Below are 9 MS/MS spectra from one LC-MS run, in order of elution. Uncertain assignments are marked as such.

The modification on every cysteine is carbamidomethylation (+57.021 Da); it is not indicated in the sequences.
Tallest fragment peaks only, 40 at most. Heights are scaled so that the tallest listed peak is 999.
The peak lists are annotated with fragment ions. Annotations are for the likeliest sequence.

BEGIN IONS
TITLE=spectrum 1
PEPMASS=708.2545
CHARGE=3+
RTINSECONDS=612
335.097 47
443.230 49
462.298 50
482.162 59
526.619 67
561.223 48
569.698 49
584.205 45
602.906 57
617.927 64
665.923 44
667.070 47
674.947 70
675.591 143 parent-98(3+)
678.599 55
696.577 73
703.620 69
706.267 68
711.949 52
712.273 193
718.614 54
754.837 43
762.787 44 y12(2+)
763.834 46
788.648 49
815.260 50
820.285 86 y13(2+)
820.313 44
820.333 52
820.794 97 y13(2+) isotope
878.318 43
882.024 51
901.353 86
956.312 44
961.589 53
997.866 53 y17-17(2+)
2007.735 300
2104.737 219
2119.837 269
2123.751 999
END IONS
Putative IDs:
1. (-17.03)-QNGSNDSDRY(+79.97)SDNEEDSK | 0.35
2. (-17.03)-QNGSNDSDRYSDNEEDS(+79.97)K | 0.15
3. (-17.03)-QNGSNDSDRYS(+79.97)DNEEDSK | 0.05
4. other | 0.45

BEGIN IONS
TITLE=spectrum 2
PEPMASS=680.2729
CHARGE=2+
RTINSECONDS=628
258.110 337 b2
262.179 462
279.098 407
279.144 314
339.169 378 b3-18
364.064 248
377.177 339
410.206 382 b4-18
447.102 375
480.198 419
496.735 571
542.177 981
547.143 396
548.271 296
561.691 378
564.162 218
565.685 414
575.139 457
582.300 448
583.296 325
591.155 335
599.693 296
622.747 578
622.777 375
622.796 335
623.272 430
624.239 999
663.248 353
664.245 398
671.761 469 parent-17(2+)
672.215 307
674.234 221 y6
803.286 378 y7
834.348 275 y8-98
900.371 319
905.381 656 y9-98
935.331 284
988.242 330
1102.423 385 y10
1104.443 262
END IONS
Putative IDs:
1. EQVAEETS(+79.97)GDSK | 0.35
2. EQVAEETSGDS(+79.97)K | 0.30
3. EQVAEET(+79.97)SGDSK | 0.25

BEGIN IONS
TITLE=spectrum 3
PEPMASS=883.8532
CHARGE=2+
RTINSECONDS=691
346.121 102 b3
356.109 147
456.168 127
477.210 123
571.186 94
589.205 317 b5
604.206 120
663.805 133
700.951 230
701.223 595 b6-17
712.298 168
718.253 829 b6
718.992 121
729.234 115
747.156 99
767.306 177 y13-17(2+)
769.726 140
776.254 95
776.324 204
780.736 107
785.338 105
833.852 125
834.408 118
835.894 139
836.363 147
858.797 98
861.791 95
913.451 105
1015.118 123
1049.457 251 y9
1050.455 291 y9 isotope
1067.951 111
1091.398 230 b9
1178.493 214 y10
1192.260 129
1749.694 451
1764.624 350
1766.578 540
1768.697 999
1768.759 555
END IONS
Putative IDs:
1. SEENEEPM(+15.99)ETDQNAK | 0.90

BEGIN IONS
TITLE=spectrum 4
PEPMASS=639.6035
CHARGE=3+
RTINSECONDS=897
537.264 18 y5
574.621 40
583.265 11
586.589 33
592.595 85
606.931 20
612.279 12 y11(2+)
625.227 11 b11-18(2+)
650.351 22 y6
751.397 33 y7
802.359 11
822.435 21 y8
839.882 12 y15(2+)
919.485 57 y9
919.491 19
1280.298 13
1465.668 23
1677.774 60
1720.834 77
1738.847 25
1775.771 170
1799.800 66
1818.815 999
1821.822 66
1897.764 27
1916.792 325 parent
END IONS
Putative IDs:
1. AS(+79.97)PDSRHS(+79.97)PATISSSTR | 0.85
2. other | 0.15

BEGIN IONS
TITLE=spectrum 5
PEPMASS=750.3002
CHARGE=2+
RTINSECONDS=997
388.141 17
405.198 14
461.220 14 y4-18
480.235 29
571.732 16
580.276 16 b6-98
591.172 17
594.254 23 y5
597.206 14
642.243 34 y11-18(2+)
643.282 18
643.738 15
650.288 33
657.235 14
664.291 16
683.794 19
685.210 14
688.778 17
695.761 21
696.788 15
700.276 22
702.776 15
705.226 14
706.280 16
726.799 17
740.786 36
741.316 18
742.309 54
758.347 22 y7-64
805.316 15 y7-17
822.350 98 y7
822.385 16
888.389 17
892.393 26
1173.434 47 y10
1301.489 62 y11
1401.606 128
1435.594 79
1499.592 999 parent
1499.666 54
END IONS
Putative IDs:
1. TPQPSS(+79.97)PMDQM(+15.99)GK | 0.75
2. TPQPS(+79.97)SPMDQM(+15.99)GK | 0.15

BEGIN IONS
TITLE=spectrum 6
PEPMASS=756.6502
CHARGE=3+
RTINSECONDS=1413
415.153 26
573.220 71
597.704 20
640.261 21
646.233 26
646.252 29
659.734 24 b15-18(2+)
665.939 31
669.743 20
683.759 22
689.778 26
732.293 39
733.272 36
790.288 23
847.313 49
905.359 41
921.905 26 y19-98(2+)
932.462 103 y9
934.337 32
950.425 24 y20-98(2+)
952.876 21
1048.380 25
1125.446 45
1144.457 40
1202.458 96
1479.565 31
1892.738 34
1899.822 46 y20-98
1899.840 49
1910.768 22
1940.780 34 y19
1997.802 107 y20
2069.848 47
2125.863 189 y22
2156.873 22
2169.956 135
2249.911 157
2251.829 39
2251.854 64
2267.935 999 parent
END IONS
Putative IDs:
1. AAGAGGSGSESDHT(+79.97)APSGVGSSWR | 0.25
2. AAGAGGS(+79.97)GSESDHTAPSGVGSSWR | 0.10
3. AAGAGGSGSES(+79.97)DHTAPSGVGSSWR | 0.10
4. AAGAGGSGS(+79.97)ESDHTAPSGVGSSWR | 0.10
5. other | 0.45

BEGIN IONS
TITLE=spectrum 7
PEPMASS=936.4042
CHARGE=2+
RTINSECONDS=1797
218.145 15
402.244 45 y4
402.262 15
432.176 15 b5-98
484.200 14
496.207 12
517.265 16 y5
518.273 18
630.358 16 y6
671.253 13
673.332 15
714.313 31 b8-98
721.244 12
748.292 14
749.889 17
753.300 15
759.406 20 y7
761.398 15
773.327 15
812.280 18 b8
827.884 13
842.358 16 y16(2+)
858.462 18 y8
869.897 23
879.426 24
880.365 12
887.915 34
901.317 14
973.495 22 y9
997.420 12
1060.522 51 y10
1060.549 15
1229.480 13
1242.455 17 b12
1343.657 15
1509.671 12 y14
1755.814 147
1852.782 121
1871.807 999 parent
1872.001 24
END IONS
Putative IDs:
1. TSSSS(+79.97)PANSDVEIDGIGR | 0.85
2. TSSS(+79.97)SPANSDVEIDGIGR | 0.10

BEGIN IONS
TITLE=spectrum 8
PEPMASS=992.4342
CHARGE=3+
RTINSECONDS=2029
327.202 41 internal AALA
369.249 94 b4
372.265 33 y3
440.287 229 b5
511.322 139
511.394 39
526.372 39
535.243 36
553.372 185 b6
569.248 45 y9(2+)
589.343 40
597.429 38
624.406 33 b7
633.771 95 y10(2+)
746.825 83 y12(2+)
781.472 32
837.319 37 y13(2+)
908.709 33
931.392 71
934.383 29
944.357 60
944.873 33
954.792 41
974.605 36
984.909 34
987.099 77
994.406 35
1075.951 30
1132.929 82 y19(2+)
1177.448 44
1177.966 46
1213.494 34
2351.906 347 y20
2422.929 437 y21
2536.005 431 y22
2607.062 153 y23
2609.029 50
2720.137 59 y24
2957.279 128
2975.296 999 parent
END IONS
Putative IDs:
1. LAALALASSENSSST(+79.97)PEECEEMSEKPK | 0.50
2. LAALALASS(+79.97)ENSSSTPEECEEMSEKPK | 0.25
3. LAALALASSENSSS(+79.97)TPEECEEMSEKPK | 0.05
4. other | 0.20

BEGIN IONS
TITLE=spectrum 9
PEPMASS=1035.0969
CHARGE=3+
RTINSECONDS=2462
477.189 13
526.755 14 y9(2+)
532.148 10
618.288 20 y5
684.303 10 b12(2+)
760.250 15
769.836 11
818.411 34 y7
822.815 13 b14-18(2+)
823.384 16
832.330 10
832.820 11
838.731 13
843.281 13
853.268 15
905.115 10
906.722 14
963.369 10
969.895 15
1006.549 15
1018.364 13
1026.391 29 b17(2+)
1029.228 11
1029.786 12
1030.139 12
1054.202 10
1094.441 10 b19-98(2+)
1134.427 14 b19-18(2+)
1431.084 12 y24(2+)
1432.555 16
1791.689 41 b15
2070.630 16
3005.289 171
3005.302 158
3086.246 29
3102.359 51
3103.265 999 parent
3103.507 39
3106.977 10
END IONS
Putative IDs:
1. LEDS(+79.97)EVRSVASNQS(+79.97)EMEFSSLQDMPK | 0.20
2. LEDSEVRS(+79.97)VASNQS(+79.97)EMEFSSLQDMPK | 0.15
3. LEDSEVRSVAS(+79.97)NQS(+79.97)EMEFSSLQDMPK | 0.10
4. LEDS(+79.97)EVRSVAS(+79.97)NQSEMEFSSLQDMPK | 0.05
5. other | 0.50

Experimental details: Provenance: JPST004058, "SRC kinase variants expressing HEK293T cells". Sampled organism(s): Homo sapiens. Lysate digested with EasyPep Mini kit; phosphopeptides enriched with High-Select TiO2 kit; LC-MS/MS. Conditions of this sample: strain: HEK293T; material: cell lysate; extract: TiO2 phosphopeptide enrichment. Proteolysis: trypsin.